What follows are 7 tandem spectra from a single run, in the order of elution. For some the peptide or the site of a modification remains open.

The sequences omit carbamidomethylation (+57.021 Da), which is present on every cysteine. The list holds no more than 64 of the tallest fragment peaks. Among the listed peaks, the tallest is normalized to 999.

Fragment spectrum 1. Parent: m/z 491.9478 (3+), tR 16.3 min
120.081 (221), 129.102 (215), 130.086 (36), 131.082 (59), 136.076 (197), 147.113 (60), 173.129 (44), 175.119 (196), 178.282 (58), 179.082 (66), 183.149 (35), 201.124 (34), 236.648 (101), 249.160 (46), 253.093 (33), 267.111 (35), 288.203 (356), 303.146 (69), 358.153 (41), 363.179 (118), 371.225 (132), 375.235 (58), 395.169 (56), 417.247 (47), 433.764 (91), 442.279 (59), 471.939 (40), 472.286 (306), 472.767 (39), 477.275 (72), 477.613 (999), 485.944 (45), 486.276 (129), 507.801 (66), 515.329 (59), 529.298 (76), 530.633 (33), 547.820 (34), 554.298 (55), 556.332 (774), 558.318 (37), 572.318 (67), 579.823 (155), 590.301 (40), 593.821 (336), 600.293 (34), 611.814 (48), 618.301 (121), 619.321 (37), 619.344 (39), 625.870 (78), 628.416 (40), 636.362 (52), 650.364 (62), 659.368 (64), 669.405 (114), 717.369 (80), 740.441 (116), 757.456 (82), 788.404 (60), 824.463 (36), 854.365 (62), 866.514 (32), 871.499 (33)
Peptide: (carb)-YRPGTVALREIR
Confidence in the match: likely
Marked peaks:
y1 175.119
y2 288.203
y3 417.247
y10^2+ 556.332
y10^3+ 371.225
b2 363.179
b5 618.301
b6 717.369
b7 788.404
b9^2+ 529.298
b10^2+ 593.821
b11^2+ 650.364
y5-NH3 669.405
y6-NH3 740.441
y10-NH3^2+ 547.820
y11-NH3^2+ 625.870
b5-H2O 600.293
a1 179.082
precursor-H2O^3+ 485.944
precursor-NH3^3+ 486.276
int(TV-CO) 173.129
int(TV) 201.124
immonium Y 136.076

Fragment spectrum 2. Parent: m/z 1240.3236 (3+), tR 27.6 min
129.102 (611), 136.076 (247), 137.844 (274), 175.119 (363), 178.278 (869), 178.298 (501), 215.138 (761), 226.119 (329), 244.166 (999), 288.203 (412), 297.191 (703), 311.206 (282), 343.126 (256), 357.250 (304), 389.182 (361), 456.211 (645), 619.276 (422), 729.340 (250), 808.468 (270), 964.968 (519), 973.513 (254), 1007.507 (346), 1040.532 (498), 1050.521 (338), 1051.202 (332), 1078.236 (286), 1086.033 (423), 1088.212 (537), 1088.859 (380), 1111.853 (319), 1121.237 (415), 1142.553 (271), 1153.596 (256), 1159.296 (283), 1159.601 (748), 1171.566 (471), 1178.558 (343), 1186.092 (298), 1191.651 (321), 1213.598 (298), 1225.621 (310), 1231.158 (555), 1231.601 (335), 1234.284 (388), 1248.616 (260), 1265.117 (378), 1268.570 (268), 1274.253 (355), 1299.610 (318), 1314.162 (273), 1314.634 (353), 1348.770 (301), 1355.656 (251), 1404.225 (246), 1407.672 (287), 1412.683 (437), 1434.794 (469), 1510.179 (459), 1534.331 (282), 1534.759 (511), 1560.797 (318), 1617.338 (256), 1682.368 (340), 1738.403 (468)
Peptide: EIPAKIIFEDDRCLAFHDISPQAPTHFLVIPK selected as M+1
Confidence in the match: possible
Marked peaks:
y2 244.166
y3 357.250
y13 1434.794
y30^2+ 1738.403
b18^2+ 1086.033
b20^2+ 1186.092
y1-H2O 129.102
b21-H2O^2+ 1225.621
a2 215.138

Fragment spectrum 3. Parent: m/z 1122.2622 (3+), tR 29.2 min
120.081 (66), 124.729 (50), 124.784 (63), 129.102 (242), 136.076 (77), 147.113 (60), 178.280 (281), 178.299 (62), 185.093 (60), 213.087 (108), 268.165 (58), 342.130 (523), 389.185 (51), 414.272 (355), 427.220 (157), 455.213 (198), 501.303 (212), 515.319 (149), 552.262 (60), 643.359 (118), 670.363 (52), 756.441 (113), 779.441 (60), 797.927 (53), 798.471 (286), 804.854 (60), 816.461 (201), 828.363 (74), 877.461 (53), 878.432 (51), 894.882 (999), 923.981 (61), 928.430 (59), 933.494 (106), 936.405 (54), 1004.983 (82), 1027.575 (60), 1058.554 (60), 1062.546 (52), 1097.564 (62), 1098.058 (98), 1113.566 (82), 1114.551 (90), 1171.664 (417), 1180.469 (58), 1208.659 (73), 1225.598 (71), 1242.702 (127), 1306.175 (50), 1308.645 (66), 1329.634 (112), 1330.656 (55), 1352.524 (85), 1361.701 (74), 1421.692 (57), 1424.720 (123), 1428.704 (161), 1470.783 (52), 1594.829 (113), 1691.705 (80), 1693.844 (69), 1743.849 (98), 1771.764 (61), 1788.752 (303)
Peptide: KMAAQIIGNMYSLTDQKDLAPYLPSVTPGLK selected as M+1
Confidence in the match: probable
Modifications: none; Species: Mus musculus
Marked peaks:
y1 147.113
y4 414.272
y5 515.319
y8 798.471
y11 1171.664
y12 1242.702
b6 643.359
b7 756.441
b10 1058.554
b12 1308.645
b18^2+ 1004.983
y1-H2O 129.102
int(PGL) 268.165
immonium Y 136.076

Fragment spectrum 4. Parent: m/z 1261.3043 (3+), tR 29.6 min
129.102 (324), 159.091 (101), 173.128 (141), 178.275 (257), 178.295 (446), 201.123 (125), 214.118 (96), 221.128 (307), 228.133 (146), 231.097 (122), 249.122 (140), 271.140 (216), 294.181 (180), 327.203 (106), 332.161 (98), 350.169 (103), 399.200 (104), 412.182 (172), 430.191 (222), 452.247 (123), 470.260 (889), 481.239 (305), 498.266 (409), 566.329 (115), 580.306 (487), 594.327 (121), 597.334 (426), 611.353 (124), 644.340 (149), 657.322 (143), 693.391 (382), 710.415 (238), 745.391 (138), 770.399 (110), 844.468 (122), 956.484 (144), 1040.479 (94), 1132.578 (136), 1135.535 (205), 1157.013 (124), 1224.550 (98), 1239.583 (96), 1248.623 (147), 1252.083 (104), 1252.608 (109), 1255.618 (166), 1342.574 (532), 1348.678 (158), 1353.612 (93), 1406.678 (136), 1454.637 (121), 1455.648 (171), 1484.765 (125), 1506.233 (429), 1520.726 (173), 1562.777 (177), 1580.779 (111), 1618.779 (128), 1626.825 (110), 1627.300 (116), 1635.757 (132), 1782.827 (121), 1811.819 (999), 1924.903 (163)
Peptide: VNDTVQISLDSGKITDAIKFDTGNLCMVTGGANLGR selected as M+1
Confidence in the match: probable
Modifications: only the fixed ones; Species: Mus musculus
Marked peaks:
y7 644.340
y8 745.391
y9 844.468
y11 1135.535
y12 1248.623
y15 1520.726
y16 1635.757
y17 1782.827
y26^2+ 1348.678
y29^2+ 1506.233
y30^2+ 1562.777
y31^2+ 1626.825
b2 214.118
b4 430.191
b6 657.322
b7 770.399
b4-H2O 412.182
int(MVT) 332.161

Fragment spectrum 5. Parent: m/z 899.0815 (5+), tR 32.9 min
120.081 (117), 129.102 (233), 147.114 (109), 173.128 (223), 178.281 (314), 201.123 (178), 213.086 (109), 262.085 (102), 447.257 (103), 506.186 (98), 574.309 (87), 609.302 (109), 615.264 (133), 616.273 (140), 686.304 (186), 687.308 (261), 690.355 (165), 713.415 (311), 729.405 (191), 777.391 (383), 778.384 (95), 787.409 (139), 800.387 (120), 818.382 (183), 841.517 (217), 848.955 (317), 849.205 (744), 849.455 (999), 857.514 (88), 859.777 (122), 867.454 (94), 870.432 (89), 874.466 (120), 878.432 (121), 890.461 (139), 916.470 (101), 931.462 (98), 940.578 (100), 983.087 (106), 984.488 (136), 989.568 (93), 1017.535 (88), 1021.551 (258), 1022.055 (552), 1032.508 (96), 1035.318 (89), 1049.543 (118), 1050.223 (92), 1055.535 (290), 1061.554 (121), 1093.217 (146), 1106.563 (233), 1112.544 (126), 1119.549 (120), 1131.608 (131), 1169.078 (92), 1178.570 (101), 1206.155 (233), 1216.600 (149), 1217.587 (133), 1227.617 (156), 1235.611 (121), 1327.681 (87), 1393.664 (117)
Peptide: GIVKHLEGMSDQAIMELNLPTGIPIVYELDQN(deam)LKPTKPMR selected as M+1
Confidence in the match: unlikely
Other contenders: GIVKHLEGMSDQAIMELNLPTGIPIVYELDQNLKPTKPMR selected as M+2, unlikely; GIVKHLEGMSDQAIMELNLPTGIPIVYELDQ(deam)NLKPTKPMR selected as M+1, unlikely
Deamidation and a 13C precursor both add about 1 Da.
Marked peaks (first sequence):
y6 729.405
y7 857.514
y14^2+ 867.454
y17^2+ 1022.055
y21^2+ 1206.155
b16^2+ 870.432
b30^3+ 1093.217
y13-NH3^2+ 777.391

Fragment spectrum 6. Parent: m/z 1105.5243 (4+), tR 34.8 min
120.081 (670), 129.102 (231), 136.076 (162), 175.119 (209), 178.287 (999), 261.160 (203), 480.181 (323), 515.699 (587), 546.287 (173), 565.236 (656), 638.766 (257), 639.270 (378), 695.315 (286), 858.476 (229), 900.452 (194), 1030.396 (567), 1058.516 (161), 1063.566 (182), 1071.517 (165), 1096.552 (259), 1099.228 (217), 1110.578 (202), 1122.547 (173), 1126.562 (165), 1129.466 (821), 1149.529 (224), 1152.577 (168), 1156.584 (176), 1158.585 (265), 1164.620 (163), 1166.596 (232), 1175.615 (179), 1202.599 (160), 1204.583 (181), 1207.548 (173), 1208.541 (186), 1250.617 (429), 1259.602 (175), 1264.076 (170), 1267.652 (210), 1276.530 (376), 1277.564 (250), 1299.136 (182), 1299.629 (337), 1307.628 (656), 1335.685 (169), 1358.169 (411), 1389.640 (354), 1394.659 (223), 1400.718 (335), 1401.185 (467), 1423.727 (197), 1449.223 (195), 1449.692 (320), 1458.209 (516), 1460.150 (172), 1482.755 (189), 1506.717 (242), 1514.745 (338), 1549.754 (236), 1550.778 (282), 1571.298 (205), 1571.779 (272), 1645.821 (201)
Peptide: CHQSTETDAVFLLDSVNGQAESLDHLGSQYQQALQEIER selected as M+2
Confidence in the match: probable
Modifications: only the fixed ones; Species: Mus musculus
Marked peaks:
y1 175.119
y4 546.287
y7 858.476
y13 1549.754
y15^2+ 900.452
y19^2+ 1122.547
y22^2+ 1250.617
y23^2+ 1307.628
y26^2+ 1458.209
y27^2+ 1514.745
y28^2+ 1571.298
b8^2+ 480.181
b9 1030.396
b9^2+ 515.699
b10 1129.466
b10^2+ 565.236
b11 1276.530
b11^2+ 638.766
b12^2+ 695.315
y14-NH3 1645.821
y23-NH3^2+ 1299.136
y26-NH3^2+ 1449.692
int(FL) 261.160
immonium F 120.081
immonium Y 136.076
b11^2+ iso1 639.270
y23-NH3^2+ iso1 1299.629

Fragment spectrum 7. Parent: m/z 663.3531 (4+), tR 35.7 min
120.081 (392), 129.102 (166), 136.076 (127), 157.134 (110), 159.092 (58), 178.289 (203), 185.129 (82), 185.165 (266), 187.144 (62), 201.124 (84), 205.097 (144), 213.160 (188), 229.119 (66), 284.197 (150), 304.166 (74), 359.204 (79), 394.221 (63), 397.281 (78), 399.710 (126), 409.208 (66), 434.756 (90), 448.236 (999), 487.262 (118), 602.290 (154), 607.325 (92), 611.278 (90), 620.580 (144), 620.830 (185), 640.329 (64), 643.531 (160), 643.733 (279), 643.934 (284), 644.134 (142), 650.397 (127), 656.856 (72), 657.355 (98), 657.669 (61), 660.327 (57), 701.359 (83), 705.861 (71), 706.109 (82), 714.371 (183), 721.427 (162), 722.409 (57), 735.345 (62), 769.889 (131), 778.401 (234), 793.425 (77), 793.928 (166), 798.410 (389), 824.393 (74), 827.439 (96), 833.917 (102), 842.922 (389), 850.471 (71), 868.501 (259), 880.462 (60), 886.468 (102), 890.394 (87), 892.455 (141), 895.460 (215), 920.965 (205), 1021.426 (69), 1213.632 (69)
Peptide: LVALLDTLDRWIDETPPVDQPSR selected as M+1
Confidence in the match: probable
Modifications: none; Species: Mus musculus
Marked peaks:
y3 359.204
y4 487.262
y5 602.290
y6 701.359
y7 798.410
y7^2+ 399.710
y8 895.460
y8^2+ 448.236
b2 213.160
b3 284.197
b4 397.281
a2 185.165
int(PPVD) 409.208
immonium W 159.092

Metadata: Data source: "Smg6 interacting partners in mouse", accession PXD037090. The sample analysed here came from Mus musculus. Proteins were digested with trypsin. Precursors were fragmented using HCD; instrument: LTQ Orbitrap Elite.